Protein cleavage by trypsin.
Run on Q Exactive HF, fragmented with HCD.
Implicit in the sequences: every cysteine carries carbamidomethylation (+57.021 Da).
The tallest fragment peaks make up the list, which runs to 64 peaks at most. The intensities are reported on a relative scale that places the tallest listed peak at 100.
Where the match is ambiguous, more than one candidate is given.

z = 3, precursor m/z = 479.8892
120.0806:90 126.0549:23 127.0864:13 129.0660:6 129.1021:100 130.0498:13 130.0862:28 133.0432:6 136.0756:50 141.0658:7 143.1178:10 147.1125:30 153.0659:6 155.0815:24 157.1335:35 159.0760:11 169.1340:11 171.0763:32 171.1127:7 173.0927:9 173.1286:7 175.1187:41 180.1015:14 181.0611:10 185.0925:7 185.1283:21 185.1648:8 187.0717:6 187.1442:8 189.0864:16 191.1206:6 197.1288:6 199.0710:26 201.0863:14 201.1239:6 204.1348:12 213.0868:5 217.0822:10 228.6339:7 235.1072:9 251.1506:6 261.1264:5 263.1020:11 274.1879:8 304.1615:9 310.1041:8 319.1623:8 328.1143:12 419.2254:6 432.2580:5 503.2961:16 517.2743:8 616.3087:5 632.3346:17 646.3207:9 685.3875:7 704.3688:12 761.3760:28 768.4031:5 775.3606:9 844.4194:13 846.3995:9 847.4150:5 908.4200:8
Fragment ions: 175.1187: y1, 189.0864: a2, 199.0710: b2-H2O, 217.0822: b2, 304.1615: y2, 328.1143: b3-H2O, 432.2580: y3, 503.2961: y4, 632.3346: y5, 761.3760: y6, 844.4194: y7-CH4SO, 908.4200: y7
Ranked matches:
#1 ESEALM[Oxidation]EEAKER - 0.99
Modified residues: oxidation on M6
Molecular formula: C57H96N16O25S
Observed mass: 1436.646 Da
Stretches of unproven order: E1-S2, E3-L5